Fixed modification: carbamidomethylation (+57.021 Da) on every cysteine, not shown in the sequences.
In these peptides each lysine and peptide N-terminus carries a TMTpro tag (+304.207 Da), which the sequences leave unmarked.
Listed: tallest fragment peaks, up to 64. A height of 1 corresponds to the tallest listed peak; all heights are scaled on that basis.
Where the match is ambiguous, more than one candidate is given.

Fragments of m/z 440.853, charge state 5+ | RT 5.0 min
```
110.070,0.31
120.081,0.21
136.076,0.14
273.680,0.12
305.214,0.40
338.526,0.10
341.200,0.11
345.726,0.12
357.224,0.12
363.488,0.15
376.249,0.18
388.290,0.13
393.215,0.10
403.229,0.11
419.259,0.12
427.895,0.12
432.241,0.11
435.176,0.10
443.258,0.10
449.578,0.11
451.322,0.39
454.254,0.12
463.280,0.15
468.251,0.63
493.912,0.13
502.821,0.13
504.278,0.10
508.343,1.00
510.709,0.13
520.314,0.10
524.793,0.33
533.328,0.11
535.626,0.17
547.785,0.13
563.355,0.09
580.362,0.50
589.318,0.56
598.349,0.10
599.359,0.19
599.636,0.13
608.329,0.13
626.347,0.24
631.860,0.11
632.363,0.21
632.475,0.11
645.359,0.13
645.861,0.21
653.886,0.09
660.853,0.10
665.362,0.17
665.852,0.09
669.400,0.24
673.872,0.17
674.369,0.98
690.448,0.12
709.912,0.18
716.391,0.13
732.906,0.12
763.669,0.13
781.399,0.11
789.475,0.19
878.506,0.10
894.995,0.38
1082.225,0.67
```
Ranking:
#1 NLHHELELGVVM(ox)GK (secure, 99%)
PTMs: oxidation on M12; Theoretical neutral mass: 2199.2331 Da; Matched intensity: 43%; Bonds covered: 9 of 13; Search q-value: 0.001; Source protein: Oxaloacetate tautomerase FAHD1, mitochondrial (FAHD1, Q6P587); Protein's organism: Homo sapiens; Neutral mass: 2199.229 Da
Fragment ions: 451.32 is y1, 508.34 is y2, 419.26 is b1, 669.40 is b3, 468.25 is b5++, 524.79 is b6++, 589.32 is b7++, 393.22 is b7+++, 645.86 is b8++, 674.37 is b9++, 690.45 is y4-CH4SO, 665.36 is b9-H2O++, 665.85 is b9-NH3++, 110.07 is imm(H), 305.21 is whole tag

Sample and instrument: Organism(s): Homo sapiens. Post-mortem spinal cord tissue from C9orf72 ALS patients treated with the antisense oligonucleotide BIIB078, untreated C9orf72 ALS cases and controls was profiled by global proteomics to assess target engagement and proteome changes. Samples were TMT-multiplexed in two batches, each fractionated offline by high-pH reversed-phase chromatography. Sample conditions: run type: fraction series; material: spinal cord tissue; extract: high-pH reversed-phase peptide fraction; fraction: 87. The enzyme used for digestion was trypsin. Instrument and fragmentation method: Orbitrap Astral, HCD.